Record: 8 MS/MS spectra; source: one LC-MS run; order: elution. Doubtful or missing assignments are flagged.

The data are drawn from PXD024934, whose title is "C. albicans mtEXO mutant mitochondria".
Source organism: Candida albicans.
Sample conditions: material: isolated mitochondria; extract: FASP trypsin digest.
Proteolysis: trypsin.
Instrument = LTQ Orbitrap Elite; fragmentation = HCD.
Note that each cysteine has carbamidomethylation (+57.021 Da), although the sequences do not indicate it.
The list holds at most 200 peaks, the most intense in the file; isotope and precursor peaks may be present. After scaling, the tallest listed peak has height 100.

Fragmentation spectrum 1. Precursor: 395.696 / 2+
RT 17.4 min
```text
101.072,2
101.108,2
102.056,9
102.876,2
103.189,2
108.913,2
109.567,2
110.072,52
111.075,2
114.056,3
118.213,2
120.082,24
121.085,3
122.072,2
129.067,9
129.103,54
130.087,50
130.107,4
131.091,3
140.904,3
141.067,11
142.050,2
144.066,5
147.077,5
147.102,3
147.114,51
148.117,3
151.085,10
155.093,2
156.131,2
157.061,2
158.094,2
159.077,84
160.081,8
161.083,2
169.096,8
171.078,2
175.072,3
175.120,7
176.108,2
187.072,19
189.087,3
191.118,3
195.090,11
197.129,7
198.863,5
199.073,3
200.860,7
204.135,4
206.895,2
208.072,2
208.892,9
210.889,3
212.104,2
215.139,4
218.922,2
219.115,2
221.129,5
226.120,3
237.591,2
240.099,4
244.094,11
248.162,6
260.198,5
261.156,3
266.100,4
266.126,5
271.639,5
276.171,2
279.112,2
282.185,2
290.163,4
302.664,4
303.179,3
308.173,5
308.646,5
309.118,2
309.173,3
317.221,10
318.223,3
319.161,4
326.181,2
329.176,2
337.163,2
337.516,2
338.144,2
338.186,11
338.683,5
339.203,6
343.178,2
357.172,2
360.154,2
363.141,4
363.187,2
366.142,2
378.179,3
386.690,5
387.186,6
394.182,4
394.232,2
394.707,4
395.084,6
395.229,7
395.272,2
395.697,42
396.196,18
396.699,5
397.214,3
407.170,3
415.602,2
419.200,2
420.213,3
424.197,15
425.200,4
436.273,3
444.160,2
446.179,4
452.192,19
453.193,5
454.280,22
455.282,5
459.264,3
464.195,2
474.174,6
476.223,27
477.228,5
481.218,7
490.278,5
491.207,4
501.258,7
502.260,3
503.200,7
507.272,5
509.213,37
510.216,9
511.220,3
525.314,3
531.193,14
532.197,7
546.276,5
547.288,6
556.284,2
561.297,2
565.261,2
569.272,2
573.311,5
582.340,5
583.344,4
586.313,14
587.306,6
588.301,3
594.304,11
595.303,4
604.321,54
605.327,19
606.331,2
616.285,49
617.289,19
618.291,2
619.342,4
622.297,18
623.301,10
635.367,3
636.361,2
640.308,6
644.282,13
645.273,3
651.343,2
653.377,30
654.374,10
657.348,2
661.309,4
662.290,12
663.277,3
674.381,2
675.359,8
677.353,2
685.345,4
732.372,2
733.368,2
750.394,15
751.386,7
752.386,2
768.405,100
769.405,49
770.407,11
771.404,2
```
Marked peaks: none made
Proposed peptides: unassigned

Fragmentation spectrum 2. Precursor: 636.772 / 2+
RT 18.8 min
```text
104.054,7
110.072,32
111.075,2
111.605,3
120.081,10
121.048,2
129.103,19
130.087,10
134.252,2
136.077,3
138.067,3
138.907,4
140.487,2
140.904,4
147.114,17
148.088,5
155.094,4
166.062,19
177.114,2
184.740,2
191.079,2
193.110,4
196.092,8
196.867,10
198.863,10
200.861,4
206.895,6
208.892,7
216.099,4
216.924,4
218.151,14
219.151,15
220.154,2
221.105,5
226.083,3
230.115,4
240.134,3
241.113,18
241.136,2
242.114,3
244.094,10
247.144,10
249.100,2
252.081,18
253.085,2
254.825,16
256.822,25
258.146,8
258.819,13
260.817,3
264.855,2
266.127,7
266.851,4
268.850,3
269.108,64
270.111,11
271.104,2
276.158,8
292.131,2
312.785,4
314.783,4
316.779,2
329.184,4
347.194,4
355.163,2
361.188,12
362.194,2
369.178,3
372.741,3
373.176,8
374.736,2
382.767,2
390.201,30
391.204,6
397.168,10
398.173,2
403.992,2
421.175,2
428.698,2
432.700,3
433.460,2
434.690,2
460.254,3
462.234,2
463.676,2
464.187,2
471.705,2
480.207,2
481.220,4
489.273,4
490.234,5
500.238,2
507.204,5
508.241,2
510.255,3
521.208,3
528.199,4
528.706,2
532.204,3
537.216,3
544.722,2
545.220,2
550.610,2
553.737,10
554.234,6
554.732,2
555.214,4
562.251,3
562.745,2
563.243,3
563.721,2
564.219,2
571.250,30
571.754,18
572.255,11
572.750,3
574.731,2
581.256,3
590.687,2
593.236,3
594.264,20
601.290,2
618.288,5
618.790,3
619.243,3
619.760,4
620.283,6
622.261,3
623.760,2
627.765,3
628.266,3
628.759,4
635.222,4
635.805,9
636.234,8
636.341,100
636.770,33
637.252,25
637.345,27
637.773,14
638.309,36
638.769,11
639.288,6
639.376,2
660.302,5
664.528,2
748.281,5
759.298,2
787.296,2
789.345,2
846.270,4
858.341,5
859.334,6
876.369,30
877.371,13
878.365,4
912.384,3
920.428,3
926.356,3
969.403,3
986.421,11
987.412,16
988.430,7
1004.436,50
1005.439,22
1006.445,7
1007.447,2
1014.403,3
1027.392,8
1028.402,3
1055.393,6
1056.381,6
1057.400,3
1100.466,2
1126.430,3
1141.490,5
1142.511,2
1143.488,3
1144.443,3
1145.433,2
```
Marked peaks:
mz,ion
147.114,y1 +K
218.151,y2 +A
369.178,y3 +E(na)
660.302,y5 +YQ
789.345,y6 +E
876.369,y7 +S
1004.436,y8 +Q
1141.490,y9 +H
571.250,y9++
269.108,b2 +MH
397.168,b3 +Q
1055.393,b8
528.199,b8++
1126.430,b9 +A
563.721,b9++
129.103,y1-H2O
130.087,y1-NH3
480.207,y4-NH3
986.421,y8-H2O
987.412,y8-NH3
562.251,y9-H2O++
241.113,a2
1027.392,a8
627.765,precursor-H2O++
636.770,precursor++
216.099,int(QS)
266.127,int(HQ)
292.131,int(YQ)
421.175,int(EYQ)
104.054,Imm-M
110.072,Imm-H
136.077,Imm-Y
111.075,Imm-H isotope
242.114,a2 isotope
270.111,b2 isotope
398.173,b3 isotope
564.219,b9++ isotope
571.754,y9++ isotope
572.255,y9++ 2nd isotope
628.266,precursor-H2O++ isotope
877.371,y7 isotope
1005.439,y8 isotope
1006.445,y8 2nd isotope
1007.447,y8 3rd isotope
1028.402,a8 isotope
Proposed peptides:
- MHQSEYQEAK with a sodium ion in place of a proton (+21.982 Da) (unlocalised), fairly confident
Protein's organism: Candida albicans

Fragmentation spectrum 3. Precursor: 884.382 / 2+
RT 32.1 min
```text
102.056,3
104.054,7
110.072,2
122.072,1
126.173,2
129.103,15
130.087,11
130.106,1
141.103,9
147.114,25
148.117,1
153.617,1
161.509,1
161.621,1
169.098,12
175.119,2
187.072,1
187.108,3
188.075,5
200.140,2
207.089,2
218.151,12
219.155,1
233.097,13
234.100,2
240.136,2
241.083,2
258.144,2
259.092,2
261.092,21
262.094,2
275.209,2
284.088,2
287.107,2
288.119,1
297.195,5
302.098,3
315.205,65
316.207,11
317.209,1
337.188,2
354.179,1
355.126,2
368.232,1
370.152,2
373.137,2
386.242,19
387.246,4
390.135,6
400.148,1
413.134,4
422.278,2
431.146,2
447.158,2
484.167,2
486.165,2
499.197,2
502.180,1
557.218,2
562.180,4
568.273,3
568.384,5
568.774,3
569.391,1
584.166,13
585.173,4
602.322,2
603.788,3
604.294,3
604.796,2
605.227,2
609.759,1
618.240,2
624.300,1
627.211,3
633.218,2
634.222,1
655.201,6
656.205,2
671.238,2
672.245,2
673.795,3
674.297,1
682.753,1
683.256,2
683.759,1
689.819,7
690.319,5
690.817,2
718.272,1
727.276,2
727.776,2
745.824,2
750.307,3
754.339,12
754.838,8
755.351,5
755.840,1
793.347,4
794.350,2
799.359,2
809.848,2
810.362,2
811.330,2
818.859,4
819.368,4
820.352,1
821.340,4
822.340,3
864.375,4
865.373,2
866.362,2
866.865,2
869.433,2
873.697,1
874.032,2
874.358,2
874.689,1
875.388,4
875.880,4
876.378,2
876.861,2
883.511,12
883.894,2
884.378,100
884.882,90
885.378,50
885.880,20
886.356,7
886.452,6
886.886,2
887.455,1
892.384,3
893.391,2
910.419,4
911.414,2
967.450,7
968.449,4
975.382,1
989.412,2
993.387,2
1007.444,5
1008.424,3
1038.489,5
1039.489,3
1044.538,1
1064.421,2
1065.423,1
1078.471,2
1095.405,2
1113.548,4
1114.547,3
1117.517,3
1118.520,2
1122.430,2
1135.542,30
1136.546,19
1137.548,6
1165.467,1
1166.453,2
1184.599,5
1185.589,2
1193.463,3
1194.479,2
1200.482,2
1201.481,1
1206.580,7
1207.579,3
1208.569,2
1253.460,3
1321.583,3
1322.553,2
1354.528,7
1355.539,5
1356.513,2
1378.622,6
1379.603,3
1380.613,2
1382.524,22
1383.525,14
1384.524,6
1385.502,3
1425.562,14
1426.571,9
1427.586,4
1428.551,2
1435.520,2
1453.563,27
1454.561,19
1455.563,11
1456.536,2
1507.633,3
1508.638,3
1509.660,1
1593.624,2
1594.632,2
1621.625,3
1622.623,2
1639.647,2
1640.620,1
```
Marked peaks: none made
Proposed peptides: no peptide assigned

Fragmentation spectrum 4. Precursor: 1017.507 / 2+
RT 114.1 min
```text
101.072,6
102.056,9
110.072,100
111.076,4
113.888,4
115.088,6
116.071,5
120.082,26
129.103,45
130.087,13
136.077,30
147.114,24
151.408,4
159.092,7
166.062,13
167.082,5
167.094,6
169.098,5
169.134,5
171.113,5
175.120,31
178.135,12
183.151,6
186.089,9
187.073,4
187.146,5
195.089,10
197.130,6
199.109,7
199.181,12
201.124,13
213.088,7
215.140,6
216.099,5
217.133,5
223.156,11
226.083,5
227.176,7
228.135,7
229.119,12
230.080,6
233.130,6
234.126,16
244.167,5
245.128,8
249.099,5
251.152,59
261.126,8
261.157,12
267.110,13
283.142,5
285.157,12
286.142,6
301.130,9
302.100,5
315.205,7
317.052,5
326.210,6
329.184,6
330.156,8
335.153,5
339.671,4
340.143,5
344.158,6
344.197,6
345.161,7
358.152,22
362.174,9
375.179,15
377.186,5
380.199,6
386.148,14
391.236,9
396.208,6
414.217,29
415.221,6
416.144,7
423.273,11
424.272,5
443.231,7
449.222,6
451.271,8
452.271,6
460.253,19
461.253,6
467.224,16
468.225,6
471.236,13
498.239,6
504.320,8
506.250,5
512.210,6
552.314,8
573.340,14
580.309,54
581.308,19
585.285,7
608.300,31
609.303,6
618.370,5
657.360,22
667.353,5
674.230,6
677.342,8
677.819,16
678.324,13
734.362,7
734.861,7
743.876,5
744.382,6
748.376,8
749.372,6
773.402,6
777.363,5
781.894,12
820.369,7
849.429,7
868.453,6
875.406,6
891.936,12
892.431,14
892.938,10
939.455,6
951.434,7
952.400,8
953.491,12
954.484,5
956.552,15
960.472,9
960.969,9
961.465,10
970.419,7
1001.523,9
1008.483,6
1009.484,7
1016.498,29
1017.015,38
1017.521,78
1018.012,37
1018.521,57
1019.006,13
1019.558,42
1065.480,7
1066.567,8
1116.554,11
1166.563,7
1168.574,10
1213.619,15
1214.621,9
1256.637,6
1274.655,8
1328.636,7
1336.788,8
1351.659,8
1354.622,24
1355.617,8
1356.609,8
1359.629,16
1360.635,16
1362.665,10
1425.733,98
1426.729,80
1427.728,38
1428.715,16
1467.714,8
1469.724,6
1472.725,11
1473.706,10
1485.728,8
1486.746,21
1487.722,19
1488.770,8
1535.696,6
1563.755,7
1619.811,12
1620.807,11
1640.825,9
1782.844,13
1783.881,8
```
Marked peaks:
mz,ion
175.120,y1 +R
667.353,y5
953.491,y8 +NAT
1066.567,y9 +L
1213.619,y10 +F
1425.733,y12 +PD
781.894,y13++ +H
1619.811,y14 +G
1782.844,y15 +Y
891.936,y15++
960.472,y16++ +H
251.152,b2 +LH
414.217,b3 +Y
471.236,b4 +G
608.300,b5 +H
820.369,b7 +PD
396.208,b3-H2O
748.376,b13-H2O++
223.156,a2
1008.483,precursor-NH3++
1017.015,precursor++
358.152,int(HYG)
110.072,Imm-H
120.082,Imm-F
136.077,Imm-Y
111.076,Imm-H isotope
415.221,b3 isotope
609.303,b5 isotope
892.431,y15++ isotope
892.938,y15++ 2nd isotope
960.969,y16++ isotope
961.465,y16++ 2nd isotope
1017.521,precursor++ isotope
1214.621,y10 isotope
1426.729,y12 isotope
1427.728,y12 2nd isotope
1620.807,y14 isotope
Proposed peptides:
- LHYGHPDFLNATFMLTR isolated at M+1, fairly confident
Matched intensity: 38% | Protein's organism: Candida albicans | Order not shown by the fragments: P6-D7, N10-T12, F13-T16

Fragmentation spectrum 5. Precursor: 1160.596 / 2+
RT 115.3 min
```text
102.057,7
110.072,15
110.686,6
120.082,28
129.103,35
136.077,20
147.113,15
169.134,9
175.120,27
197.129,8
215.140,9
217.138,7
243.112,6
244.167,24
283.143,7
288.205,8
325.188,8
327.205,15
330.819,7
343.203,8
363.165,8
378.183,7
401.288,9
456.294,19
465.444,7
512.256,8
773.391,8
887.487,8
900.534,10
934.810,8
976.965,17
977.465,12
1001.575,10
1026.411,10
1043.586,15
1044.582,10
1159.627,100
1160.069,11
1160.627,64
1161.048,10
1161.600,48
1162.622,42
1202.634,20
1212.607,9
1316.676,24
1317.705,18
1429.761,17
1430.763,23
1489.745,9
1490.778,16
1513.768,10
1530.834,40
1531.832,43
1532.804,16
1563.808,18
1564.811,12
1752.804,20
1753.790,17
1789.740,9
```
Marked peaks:
mz,ion
175.120,y1 +R
288.205,y2 +L
401.288,y3 +L
900.534,y8
1001.575,y9 +T
1202.634,y11 +SN
1316.676,y12 +N
1429.761,y13 +L
1530.834,y14 +T
1513.768,y14-NH3
217.138,a2
102.057,Imm-E
1430.763,y13 isotope
1531.832,y14 isotope
Proposed peptides:
- LMEGNMITLNSNTGSNQILLR isolated at M+1, tentative
- LMEGN(deam)MITLNSNTGSNQILLR, doubtful
Protein's organism: Candida albicans

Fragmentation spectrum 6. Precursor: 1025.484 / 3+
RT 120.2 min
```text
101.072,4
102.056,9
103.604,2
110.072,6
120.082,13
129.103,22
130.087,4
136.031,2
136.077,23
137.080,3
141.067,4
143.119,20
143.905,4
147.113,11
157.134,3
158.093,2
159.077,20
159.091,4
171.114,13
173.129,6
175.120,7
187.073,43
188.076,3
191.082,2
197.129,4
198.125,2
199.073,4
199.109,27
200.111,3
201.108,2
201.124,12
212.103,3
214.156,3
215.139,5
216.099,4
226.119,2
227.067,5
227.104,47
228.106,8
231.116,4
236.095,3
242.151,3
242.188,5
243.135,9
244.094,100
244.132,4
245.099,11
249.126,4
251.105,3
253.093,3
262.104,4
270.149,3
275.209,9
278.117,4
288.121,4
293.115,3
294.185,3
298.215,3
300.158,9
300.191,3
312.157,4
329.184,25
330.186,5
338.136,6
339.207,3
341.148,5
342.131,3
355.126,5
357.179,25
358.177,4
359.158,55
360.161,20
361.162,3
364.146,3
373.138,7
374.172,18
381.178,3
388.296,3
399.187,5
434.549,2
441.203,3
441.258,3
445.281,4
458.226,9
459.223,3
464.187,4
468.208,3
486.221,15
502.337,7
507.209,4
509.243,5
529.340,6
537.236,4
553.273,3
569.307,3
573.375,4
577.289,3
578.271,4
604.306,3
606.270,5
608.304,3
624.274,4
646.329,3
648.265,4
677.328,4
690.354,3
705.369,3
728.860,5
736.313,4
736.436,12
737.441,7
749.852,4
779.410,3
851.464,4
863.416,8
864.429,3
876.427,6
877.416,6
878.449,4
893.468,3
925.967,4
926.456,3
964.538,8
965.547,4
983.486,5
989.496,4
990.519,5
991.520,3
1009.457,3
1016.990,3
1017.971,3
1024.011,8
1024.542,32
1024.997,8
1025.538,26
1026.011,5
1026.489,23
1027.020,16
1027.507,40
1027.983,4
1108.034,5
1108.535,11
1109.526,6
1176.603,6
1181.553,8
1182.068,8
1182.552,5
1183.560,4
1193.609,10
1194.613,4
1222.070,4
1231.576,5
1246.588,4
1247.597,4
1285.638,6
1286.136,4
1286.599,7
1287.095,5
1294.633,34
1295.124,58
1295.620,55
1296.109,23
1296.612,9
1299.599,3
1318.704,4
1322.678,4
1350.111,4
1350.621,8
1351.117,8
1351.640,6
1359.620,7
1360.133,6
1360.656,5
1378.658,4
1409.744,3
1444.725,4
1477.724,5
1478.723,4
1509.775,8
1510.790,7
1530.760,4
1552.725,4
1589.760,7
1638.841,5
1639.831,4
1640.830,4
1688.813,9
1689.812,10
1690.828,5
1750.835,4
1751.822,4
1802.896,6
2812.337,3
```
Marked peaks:
mz,ion
147.113,y1 +K
275.209,y2 +K
388.296,y3 +L
502.337,y4 +N
573.375,y5 +A
736.436,y6 +Y
851.464,y7 +D
964.538,y8 +L
1193.609,y10 +ND
1509.775,y13 +TSK
1638.841,y14 +E
1108.034,y18++
1181.553,y19++ +F
1294.633,y21++ +PE
187.073,b2 +DA
244.094,b3 +G
357.179,b4 +L
486.221,b5 +E
129.103,y1-H2O
130.087,y1-NH3
1176.603,y10-NH3
1350.621,y22-NH3++
2812.337,y23-H2O
468.208,b5-H2O
159.077,a2
216.099,a3
329.184,a4
458.226,a5
242.151,int(AGL)
300.158,int(GLE)
374.172,int(PEF)
507.209,int(DLDY)
537.236,int(PEFY)
102.056,Imm-E
120.082,Imm-F
136.077,Imm-Y
137.080,Imm-Y isotope
188.076,b2 isotope
245.099,b3 isotope
330.186,a4 isotope
737.441,y6 isotope
965.547,y8 isotope
1108.535,y18++ isotope
1194.613,y10 isotope
1295.124,y21++ isotope
1295.620,y21++ 2nd isotope
1351.117,y22-NH3++ isotope
1510.790,y13 isotope
1639.831,y14 isotope
1640.830,y14 2nd isotope
Proposed peptides:
- DAGLEPEFYSYYETSKNDLDYANLKK isolated at M+1, tentative

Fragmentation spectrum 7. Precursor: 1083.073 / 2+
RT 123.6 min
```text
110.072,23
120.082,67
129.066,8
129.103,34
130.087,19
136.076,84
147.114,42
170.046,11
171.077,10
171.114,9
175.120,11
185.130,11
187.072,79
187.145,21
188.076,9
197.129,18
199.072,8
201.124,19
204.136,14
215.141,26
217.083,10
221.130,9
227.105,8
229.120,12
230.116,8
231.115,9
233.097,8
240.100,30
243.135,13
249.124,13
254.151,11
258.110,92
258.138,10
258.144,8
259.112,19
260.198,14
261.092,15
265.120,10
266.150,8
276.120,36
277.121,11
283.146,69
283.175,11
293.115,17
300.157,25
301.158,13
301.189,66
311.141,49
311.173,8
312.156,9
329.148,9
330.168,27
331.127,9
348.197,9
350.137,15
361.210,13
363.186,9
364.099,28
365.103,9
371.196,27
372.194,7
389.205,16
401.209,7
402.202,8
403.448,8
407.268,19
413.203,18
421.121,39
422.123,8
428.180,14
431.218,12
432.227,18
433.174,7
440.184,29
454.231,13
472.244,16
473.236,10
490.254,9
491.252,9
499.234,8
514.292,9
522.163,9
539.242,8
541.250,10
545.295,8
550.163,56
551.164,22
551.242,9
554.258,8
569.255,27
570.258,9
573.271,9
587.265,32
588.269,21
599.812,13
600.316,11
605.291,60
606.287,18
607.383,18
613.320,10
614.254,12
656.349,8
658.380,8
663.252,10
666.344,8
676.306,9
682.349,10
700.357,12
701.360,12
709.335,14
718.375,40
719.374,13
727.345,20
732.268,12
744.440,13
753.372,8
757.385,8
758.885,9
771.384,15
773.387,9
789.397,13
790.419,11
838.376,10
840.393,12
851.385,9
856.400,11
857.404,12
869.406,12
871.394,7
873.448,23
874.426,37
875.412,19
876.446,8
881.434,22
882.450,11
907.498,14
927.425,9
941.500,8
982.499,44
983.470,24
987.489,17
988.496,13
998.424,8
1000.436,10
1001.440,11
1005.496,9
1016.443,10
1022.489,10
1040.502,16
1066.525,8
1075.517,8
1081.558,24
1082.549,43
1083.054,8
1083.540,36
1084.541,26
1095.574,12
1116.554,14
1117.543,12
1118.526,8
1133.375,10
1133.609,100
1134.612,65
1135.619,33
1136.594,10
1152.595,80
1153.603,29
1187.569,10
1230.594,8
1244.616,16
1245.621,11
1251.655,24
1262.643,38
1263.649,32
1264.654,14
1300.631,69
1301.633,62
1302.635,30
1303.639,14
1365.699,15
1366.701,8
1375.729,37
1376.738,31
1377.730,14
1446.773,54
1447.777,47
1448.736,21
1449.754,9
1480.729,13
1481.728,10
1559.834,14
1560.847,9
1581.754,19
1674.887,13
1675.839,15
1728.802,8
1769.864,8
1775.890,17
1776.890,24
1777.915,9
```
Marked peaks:
mz,ion
147.114,y1 +K
260.198,y2 +I
407.268,y3 +F
607.383,y5 +SI
744.440,y6 +H
907.498,y7 +Y
1133.609,y9 +PE
1262.643,y10 +E
1375.729,y11 +L
1446.773,y12 +A
1559.834,y13 +I
1674.887,y14 +D
1775.890,y15 +T
276.120,b3 +SST
389.205,b4 +L
490.254,b5 +T
605.291,b6 +D
718.375,b7 +I
789.397,b8 +A
129.103,y1-H2O
130.087,y1-NH3
1116.554,y9-NH3
1244.616,y10-H2O
258.110,b3-H2O
371.196,b4-H2O
472.244,b5-H2O
587.265,b6-H2O
700.357,b7-H2O
771.384,b8-H2O
361.210,a4
300.157,int(DIA)
312.156,int(LTD-H2O)
330.168,int(LTD)
431.218,int(TLTD)
727.345,int(PEYHSI)
110.072,Imm-H
120.082,Imm-F
136.076,Imm-Y
259.112,b3-H2O isotope
277.121,b3 isotope
588.269,b6-H2O isotope
701.360,b7-H2O isotope
719.374,b7 isotope
1134.612,y9 isotope
1135.619,y9 2nd isotope
1245.621,y10-H2O isotope
1263.649,y10 isotope
1264.654,y10 2nd isotope
1376.738,y11 isotope
1377.730,y11 2nd isotope
1447.777,y12 isotope
1560.847,y13 isotope
1776.890,y15 isotope
Proposed peptides:
- SSTLTDIALEPEYHSIFIK isolated at M+1, confident
Matched intensity: 38% | Protein's organism: Candida albicans | Order not shown by the fragments: S1-T3, P11-E12, S15-I16

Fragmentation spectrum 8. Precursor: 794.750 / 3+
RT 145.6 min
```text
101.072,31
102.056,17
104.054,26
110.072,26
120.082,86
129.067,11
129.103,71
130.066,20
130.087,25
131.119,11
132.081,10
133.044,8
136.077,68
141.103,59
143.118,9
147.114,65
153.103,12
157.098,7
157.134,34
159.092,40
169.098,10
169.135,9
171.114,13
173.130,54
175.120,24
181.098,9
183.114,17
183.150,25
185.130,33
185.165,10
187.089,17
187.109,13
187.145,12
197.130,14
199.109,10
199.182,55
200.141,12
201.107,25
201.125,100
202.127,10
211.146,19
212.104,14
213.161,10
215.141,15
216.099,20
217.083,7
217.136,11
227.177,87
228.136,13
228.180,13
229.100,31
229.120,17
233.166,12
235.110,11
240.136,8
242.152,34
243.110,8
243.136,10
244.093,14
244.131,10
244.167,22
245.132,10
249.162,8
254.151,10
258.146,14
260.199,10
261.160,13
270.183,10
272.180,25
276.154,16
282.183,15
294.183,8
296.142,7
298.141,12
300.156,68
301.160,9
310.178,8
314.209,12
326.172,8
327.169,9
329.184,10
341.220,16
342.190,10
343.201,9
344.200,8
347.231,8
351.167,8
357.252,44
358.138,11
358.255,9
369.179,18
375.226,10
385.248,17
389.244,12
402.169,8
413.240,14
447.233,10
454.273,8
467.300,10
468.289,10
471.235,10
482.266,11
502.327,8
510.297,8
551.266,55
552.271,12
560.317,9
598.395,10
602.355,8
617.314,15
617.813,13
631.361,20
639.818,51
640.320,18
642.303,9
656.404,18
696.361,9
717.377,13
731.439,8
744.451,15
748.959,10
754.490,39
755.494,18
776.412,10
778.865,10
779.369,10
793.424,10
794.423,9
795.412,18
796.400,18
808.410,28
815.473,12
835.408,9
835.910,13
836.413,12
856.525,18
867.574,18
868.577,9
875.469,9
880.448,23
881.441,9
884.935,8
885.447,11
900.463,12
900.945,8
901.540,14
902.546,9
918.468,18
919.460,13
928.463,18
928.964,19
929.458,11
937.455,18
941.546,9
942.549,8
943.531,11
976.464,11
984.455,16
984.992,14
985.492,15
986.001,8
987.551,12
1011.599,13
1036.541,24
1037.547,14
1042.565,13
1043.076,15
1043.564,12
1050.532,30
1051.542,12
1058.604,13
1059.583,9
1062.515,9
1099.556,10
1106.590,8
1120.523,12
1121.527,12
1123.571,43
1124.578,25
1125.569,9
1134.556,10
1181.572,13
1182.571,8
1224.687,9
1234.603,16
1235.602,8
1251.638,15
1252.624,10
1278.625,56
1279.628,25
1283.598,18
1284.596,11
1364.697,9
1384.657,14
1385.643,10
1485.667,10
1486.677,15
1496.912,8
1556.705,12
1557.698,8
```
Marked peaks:
mz,ion
147.114,y1 +K
260.199,y2 +L
347.231,y3 +S
918.468,y8
1120.523,y10 +SD
1283.598,y11 +Y
642.303,y11++
1384.657,y12 +T
1485.667,y13 +T
1556.705,y14 +A
778.865,y14++
835.408,y15++ +L
884.935,y16++ +V
928.463,y17++ +S
984.992,y18++ +L
1134.556,y21++ +ADI
185.130,b2 +LA
300.156,b3 +D
413.240,b4 +I
129.103,y1-H2O
130.087,y1-NH3
900.463,y8-H2O
919.460,y17-H2O++
157.134,a2
385.248,a4
102.056,Imm-E
136.077,Imm-Y
301.160,b3 isotope
779.369,y14++ isotope
835.910,y15++ isotope
836.413,y15++ 2nd isotope
928.964,y17++ isotope
929.458,y17++ 2nd isotope
985.492,y18++ isotope
986.001,y18++ 2nd isotope
1121.527,y10 isotope
1284.596,y11 isotope
1486.677,y13 isotope
1557.698,y14 isotope
Proposed peptides:
- LADILSVLATTYSDEGNRDSLK isolated at M+1, fairly confident
Matched intensity: 22% | Protein's organism: Candida albicans | Order not shown by the fragments: S13-D14, E15-D19